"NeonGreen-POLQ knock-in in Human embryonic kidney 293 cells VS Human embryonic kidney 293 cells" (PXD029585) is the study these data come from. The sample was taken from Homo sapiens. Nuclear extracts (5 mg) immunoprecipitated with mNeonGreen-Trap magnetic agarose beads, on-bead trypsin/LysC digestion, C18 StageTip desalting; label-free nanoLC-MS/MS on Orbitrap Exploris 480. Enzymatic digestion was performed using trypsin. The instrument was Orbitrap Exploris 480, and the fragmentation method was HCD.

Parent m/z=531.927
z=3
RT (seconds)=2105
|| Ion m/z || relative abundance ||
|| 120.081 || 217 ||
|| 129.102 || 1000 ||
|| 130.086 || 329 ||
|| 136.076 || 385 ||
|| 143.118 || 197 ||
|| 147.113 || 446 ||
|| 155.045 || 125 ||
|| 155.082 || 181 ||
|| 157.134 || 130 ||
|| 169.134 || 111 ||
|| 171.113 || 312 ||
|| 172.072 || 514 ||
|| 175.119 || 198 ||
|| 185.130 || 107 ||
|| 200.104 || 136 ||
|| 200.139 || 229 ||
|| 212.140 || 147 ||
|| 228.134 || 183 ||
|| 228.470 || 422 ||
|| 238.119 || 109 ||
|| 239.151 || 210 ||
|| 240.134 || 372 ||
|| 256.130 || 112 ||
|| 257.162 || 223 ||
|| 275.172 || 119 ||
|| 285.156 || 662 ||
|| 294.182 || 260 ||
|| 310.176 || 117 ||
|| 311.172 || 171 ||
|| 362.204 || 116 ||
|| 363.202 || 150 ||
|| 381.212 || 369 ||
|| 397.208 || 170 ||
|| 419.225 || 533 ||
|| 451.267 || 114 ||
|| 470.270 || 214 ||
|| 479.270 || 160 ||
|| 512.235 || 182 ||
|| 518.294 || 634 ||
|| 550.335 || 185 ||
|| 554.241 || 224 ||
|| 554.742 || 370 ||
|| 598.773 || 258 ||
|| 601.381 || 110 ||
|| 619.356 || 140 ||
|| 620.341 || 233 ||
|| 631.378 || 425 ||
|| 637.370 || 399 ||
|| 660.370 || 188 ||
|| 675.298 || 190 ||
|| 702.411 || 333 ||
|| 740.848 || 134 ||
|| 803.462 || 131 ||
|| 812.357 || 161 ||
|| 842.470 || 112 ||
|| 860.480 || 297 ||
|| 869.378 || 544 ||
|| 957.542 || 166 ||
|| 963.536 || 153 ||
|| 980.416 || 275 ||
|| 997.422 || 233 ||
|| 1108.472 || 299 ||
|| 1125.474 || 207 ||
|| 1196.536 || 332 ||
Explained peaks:
| m/z | ion |
|---|---|
| 147.113 | y1 +K |
| 310.176 | y2 +Y |
| 397.208 | y3 +S |
| 512.235 | y4 +D |
| 675.298 | y5 +Y |
| 812.357 | y6 +H |
| 869.378 | y7 +G |
| 1196.536 | y10 +AQQ |
| 598.773 | y10^2+ |
| 740.848 | y13^2+ +GNL |
| 171.113 | b2 +IG |
| 285.156 | b3 +N |
| 129.102 | y1-H2O |
| 130.086 | y1-NH3 |
| 980.416 | y8-NH3 |
| 1108.472 | y9-NH3 |
| 554.241 | y9-H2O^2+ |
| 554.742 | y9-NH3^2+ |
| 381.212 | b4-NH3 |
| 451.267 | b5-H2O |
| 143.118 | a2 |
| 257.162 | a3 |
| 157.134 | int(LA-CO) |
| 172.072 | int(GN) |
| 185.130 | int(LA) |
| 200.104 | int(AQ) |
| 200.139 | int(NL-CO) |
| 228.134 | int(NL) |
| 136.076 | imm(Y) |
Rank 1: IGNLAQQGHYDSYK
Confidence in the match: firm
Mods: none; Share of listed intensity explained: 52%; Cleavages seen: 11 of 13; Protein match: Paired box protein Pax-9 (PAX9, P55771); Residues: 131-144; Taxon: Homo sapiens; Neutral mass: 1592.759 Da; Stretches of unproven order: A5-Q7